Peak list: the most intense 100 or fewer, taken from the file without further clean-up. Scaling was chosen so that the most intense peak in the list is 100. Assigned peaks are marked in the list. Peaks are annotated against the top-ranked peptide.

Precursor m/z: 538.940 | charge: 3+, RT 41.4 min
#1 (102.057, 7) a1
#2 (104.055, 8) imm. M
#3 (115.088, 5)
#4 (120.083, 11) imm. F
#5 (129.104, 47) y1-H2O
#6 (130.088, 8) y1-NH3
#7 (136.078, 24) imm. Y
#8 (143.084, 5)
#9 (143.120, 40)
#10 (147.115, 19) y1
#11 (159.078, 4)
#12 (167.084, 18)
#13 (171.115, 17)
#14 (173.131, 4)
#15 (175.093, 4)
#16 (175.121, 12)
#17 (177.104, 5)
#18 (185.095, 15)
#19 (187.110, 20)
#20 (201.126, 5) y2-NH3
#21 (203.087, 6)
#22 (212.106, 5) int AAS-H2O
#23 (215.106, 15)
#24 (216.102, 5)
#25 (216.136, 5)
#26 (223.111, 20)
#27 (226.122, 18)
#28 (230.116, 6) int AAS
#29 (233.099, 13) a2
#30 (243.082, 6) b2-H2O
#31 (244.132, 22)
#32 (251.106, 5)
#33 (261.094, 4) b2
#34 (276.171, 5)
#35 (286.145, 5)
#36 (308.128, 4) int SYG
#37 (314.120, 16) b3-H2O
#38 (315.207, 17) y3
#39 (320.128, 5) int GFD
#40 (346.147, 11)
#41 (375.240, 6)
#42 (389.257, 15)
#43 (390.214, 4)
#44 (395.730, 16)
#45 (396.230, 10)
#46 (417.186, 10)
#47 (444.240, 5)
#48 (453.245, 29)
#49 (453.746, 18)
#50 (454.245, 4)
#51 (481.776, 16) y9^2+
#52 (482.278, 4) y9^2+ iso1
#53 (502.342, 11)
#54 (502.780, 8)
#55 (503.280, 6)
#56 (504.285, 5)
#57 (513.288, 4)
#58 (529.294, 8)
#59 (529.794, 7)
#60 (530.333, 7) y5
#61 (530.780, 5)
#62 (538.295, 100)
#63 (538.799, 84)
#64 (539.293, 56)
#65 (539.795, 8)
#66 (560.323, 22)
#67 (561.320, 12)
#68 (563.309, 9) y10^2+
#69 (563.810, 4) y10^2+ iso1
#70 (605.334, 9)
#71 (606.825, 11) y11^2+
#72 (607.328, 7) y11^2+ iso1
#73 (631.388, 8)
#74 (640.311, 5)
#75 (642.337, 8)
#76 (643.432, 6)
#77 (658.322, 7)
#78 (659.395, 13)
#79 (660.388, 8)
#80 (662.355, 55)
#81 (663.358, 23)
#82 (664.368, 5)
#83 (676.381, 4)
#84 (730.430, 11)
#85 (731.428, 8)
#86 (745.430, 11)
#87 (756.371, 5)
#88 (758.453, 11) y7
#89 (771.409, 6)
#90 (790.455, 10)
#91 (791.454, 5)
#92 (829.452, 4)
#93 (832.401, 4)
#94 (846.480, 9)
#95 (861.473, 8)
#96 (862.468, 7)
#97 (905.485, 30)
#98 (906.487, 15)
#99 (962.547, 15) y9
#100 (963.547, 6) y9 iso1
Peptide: EMAASYGFDISKPAK [99%]
Modified residues: none
Theoretical neutral mass: 1613.7759 Da
Intensity explained: 23%
Cleavages seen: 8 of 14
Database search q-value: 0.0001
From protein: Formate acetyltransferase (pflB, A0AAW8RFT6)
Location: 224-238
Measured neutral mass: 1613.798 Da
Probably mixed in: KENQASITNELITR, charge 3, m/z 539.63; its peaks: 175.121 y1, 276.171 y2, 389.257 y3, 502.342 y4, 631.388 y5, 658.322 b6, 745.430 y6, 771.409 b7, 846.480 y7

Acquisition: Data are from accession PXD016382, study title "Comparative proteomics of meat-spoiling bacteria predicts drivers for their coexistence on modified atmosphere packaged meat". Sample conditions: material: bacterial cells; medium: meat simulation medium; time: exponential growth phase. Proteins were digested with trypsin. Setup: Q Exactive HF-X, HCD.